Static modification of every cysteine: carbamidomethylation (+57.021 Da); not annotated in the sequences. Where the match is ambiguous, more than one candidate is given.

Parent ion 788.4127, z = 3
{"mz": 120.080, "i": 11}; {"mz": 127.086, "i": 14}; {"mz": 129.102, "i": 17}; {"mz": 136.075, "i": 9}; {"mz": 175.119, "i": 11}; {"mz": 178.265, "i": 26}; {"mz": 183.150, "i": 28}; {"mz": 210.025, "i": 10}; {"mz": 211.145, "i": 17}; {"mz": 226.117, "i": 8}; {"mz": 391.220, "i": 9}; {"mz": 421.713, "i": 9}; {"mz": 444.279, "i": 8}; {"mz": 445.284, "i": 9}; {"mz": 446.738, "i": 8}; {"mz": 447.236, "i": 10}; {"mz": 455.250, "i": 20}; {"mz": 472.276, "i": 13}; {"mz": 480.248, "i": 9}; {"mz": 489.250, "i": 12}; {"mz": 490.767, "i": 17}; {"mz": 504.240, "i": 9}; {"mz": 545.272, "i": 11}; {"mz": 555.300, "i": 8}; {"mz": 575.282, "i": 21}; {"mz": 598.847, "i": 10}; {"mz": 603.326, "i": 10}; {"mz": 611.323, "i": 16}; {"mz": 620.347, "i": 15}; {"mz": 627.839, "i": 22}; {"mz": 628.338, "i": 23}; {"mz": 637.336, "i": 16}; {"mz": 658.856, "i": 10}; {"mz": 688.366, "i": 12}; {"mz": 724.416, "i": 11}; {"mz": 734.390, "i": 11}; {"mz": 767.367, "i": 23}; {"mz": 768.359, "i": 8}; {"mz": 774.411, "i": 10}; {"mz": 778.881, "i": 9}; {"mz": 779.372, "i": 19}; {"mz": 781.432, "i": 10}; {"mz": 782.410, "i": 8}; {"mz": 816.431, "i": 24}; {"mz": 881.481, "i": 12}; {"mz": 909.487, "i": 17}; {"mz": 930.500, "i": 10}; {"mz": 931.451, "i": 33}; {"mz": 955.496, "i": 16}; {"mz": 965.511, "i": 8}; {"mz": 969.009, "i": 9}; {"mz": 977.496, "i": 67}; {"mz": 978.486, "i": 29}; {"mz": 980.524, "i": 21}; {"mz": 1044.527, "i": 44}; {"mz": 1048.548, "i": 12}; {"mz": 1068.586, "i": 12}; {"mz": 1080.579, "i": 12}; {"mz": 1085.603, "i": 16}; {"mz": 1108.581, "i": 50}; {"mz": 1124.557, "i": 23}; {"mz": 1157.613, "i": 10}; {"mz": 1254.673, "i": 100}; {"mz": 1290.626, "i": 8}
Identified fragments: a2 = 129.102, y1 = 175.119, int(PI-28) = 183.150, int(PI) = 211.145, int(QP) = 226.117, b8^2 = 391.220, b9-17^2 = 446.738, b9-17^2 M+1 = 447.236, b9^2 = 455.250, b5-17 = 480.248, b10^2 = 490.767, y4 = 504.240, y5 = 575.282, b12^2 = 603.326, b6 = 611.323, y11^2 = 627.839, y11^2 M+1 = 628.338, y6 = 688.366, b7 = 724.416, b8 = 781.432, precursor-17^3 = 782.410, y7 = 816.431, b9 = 909.487, y8 = 931.451, b10 = 980.524, y9 = 1044.527, b11 = 1108.581, y10 = 1157.613, y11 = 1254.673
ID: VGRPSNIGQAQPIIDQLAEEAR with an M+1 precursor
How sure: leaning
Other possibilities: VGRPSNIGQAQ[Deamidated]PIIDQLAEEAR [doubtful]
Protein match: Poly(U)-binding-splicing factor PUF60 (Puf60, Q3UEB3)
Protein's organism: Mus musculus
Measured neutral mass: 2362.216 Da (M+1 peak)

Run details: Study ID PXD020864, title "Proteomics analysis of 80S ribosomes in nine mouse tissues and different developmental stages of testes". Sample source (organism): Mus musculus. Sample details: material: kidney; time: adult; extract: 80S ribosome (monosome) proteins. Digestion of the proteins employed trypsin. Precursors were fragmented using HCD; instrument: Orbitrap Fusion Lumos.